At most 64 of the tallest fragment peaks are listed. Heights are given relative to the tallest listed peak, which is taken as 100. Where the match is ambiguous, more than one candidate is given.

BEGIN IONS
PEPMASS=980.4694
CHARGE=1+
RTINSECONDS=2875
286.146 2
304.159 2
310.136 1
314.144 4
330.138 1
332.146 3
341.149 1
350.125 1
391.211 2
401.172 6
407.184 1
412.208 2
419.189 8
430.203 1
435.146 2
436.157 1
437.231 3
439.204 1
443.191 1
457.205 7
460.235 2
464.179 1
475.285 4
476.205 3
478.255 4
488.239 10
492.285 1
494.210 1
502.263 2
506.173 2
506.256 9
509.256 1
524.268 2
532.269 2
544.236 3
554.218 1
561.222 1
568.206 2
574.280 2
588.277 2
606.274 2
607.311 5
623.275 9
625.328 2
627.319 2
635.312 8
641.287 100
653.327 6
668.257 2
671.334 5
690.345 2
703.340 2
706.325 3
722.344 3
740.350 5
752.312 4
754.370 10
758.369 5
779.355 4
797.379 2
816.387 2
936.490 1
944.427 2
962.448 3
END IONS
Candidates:
1. EPIPSFSGF, 0.99
PTMs: none
Error: -3.0 ppm
Cleavages seen: 6 of 8
Protein: Zinc finger protein 318 (ZNF318, Q5VUA4)
Position in protein: 2063-2071
Measured neutral mass: 979.462 Da
Annotated peaks:
* 641.287 = y(6)+
* 754.370 = y(7)+
* 623.275 = y(6)-H2O+
* 506.256 = b(5)-H2O+
* 419.189 = internal PSFS
* 457.205 = y(4)+
* 653.327 = b(6)-H2O+
* 671.334 = b(6)+
* 740.350 = b(7)-H2O+
* 758.369 = b(7)+
* 544.236 = y(5)+
* 962.448 = precursor-H2O+
* 476.205 = internal PSFSG
* 437.231 = b(4)+
* 524.268 = b(5)+
* 797.379 = b(8)-H2O+
* 310.136 = y(3)+

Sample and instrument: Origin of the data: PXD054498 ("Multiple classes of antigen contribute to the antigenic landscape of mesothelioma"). The specimen is from Homo sapiens. Peptides analyzed as is, no protease digest. Which instrument? Bruker Daltonics timsTOF series.